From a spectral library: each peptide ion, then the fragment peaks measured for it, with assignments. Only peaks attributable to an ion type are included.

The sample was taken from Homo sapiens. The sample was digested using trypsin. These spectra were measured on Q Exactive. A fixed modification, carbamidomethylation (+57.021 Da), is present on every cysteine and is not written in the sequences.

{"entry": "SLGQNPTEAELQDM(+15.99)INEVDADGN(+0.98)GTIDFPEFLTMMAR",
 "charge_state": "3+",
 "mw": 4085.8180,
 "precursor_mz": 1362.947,
 "mz": [173.128, 175.118, 201.122, 227.101, 244.092, 246.156, 300.129, 343.160, 357.174, 374.169, 377.195, 483.215, 500.243, 508.235, 528.226, 609.282, 722.365, 809.375, 810.366, 827.383, 869.435, 898.423, 998.468, 1009.449, 1027.464, 1095.527, 1123.524, 1140.547, 1242.597, 1250.598, 1268.609, 1357.620, 1383.632, 1470.704, 1530.668, 1571.756, 1628.776, 1643.749, 1743.792, 1745.767, 1800.820, 1915.858, 1985.911],
 "intensity": [25, 52, 40, 30, 42, 59, 23, 27, 23, 31, 85, 50, 96, 89, 56, 228, 112, 36, 50, 117, 151, 71, 80, 85, 124, 999, 43, 105, 508, 24, 76, 684, 34, 320, 28, 106, 135, 73, 28, 24, 117, 71, 43],
 "ion": ["a2", "y1", "b2", "int. PE", "int. QD", "y2", "int. GQN", "int. NEV", "int. LQD", "int. FPE", "y3", "b5-NH3", "b5", "y4", "int. PTEAE", "y5", "y6", "b8-H2O", "b8-NH3", "b8", "y7", "b9", "y8", "b10-H2O", "b10", "y9", "b11-NH3", "b11", "y10", "b12-H2O", "b12", "y11", "b13", "y12", "b14", "y13", "y14", "b15", "y15", "y31(2+)", "y16", "y17", "b18"]}
Match probability: 98%